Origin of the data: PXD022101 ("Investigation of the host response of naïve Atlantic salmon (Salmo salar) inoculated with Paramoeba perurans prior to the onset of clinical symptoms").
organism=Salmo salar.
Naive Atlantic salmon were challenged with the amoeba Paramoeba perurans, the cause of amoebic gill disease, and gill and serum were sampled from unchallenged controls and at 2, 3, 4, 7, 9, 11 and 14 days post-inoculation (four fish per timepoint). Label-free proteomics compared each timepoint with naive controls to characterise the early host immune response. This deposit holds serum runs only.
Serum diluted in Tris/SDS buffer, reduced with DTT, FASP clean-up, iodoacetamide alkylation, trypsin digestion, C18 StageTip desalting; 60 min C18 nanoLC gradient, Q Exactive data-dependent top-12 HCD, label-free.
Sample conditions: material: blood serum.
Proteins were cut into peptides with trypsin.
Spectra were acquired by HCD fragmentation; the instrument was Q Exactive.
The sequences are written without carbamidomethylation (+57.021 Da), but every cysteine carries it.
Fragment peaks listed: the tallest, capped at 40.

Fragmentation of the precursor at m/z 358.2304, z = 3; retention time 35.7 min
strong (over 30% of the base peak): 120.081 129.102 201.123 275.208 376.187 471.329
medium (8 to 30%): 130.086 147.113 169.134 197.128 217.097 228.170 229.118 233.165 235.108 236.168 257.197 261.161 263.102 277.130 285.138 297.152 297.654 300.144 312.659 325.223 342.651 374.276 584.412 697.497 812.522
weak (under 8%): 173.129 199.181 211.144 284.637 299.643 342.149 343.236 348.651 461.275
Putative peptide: IFDLLPVKK
Match probability: 99%
Mods: none | Chemical formula: C53H89N11O12 | Monoisotopic mass: 1071.6692 Da | Matched intensity: 77% | Bonds covered: 7 of 8 | Protein: Alpha-2-macroglobulin (LOC106612537, A0ABM3FAY5) | Protein positions: 634-642 | Species: Salmo salar | Order taken from the database: I1-F2
Annotation:
147.113	y1
275.208	y2
374.276	y3
471.329	y4
236.168	y4++
584.412	y5
697.497	y6
812.522	y7
261.161	b2
376.187	b3
129.102	y1-H2O
130.086	y1-NH3
257.197	y2-H2O
233.165	a2
169.134	internal PV-CO
197.128	internal PV
201.123	internal DL-CO
211.144	internal LP
228.170	internal VK
229.118	internal DL
235.108	internal FD-CO
263.102	internal FD
325.223	internal PVK
120.081	immonium F